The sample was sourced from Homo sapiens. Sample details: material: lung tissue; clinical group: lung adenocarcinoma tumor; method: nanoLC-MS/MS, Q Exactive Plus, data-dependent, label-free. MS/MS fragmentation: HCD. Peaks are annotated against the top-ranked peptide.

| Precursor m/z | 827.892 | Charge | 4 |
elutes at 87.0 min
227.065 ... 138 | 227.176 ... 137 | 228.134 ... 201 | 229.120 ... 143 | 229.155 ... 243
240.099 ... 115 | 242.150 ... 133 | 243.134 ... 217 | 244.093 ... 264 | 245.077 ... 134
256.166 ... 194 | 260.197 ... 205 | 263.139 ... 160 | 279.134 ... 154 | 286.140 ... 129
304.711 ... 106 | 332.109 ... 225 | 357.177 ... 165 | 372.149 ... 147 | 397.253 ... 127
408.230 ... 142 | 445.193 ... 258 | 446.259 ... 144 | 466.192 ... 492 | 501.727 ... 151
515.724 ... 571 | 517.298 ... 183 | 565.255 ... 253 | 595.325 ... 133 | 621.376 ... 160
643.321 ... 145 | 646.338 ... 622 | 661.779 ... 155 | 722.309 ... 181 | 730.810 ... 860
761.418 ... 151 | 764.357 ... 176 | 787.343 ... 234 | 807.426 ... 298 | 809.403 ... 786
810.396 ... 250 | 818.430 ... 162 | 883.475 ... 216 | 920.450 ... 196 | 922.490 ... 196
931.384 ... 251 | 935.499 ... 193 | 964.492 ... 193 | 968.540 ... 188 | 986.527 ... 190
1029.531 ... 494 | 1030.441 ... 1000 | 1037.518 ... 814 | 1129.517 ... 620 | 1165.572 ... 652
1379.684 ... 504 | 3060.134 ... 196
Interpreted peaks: 260.197 y2 +LK, 446.259 y4 +GE, 517.298 y5 +A, 646.338 y6 +E, 809.403 y7 +Y, 922.490 y8 +L, 1037.518 y9 +D, 1165.572 y10 +Q, 1379.684 y12 +DV, 931.384 b8, 466.192 b8²⁺, 1030.441 b9 +V, 515.724 b9²⁺, 1129.517 b10 +V, 565.255 b10²⁺, 730.810 b13²⁺ +SED, 787.343 b14²⁺ +L, 722.309 b13-NH3²⁺, 227.065 ED-H2O internal, 228.134 VQ internal, 229.120 DL internal, 243.134 EL internal, 244.093 QD internal, 245.077 ED internal, 332.109 SED internal, 357.177 QDL internal, 372.149 QQD internal, 445.193 SEDL internal
Sequence: QGTREEDDVVSEDLVQQDVQDLYEAGELK with an M+1 precursor
ID confidence: 90%
Elemental formula: C138H219N37O57 | Theoretical neutral mass: 3306.5376 Da | Bond coverage: 14 of 28 | Protein match: Annexin A6 (ANXA6, P08133) | Organism: Homo sapiens | Neutral mass: 3307.539 Da (M+1 peak) | Order taken from the database: Q1-D8, S11-D13, V15-Q17, D18-V19, G26-E27, L28-K29